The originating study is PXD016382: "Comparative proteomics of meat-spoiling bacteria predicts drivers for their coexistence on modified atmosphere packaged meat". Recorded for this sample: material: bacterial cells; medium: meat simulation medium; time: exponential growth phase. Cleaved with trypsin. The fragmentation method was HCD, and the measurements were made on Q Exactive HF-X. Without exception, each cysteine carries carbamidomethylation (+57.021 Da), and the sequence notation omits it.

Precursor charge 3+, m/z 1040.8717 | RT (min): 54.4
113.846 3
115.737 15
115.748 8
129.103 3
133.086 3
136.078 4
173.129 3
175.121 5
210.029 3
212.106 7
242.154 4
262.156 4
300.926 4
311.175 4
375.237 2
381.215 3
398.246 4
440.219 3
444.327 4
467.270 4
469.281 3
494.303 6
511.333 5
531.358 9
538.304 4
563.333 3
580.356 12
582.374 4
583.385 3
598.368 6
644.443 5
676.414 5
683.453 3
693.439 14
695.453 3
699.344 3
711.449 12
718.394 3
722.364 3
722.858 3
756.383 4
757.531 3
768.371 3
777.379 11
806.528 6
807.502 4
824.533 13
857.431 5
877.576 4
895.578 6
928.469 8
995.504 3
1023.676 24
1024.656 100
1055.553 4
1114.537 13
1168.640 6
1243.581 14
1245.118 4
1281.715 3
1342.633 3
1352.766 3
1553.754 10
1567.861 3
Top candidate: LQNDEVKEVILATNPNVEGEATSMYISR (0.99)
Modified residues: none | Elemental formula: C133H218N36O48S | Calculated monoisotopic mass: 3119.5445 Da | Mass error: +15.6 ppm | Explained intensity: 26% | Cleavages seen: 16 of 27 | Protein's organism: Brochothrix thermosphacta | Observed mass: 3119.593 Da
Peaks accounted for: 1243.58 is y11; 1114.54 is y10; 777.38 is y14++; 1553.75 is y14; 928.47 is y8; 1168.64 is b10; 857.43 is y7; 175.12 is y1; 311.18 is int. PNV; 136.08 is Imm-Y; 1055.55 is b9; 756.38 is y6; 242.15 is b2; 538.30 is y4; 262.16 is y2; 699.34 is b6; 1281.72 is b11; 1567.86 is b14; 768.37 is y14-H2O++; 1352.77 is b12; 440.22 is int. PNVE; 375.24 is y3